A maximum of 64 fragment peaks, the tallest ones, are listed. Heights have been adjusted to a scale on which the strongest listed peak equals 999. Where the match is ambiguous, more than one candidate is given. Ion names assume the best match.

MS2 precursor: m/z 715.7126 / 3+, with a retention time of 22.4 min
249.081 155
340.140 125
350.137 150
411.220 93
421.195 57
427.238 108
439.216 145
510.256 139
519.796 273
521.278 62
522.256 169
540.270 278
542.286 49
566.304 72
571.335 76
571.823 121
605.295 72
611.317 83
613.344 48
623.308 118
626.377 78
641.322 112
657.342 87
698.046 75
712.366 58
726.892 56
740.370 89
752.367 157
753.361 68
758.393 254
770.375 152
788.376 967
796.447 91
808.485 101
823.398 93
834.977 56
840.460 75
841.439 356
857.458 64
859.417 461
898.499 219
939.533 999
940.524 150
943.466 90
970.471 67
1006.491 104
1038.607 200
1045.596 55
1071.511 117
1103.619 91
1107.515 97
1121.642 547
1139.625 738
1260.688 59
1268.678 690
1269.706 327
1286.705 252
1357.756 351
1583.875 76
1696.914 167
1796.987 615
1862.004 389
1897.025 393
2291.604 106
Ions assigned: none
Possible identities: unknown

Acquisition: Origin (species): Caenorhabditis elegans. The proteins were cleaved with Glu-C.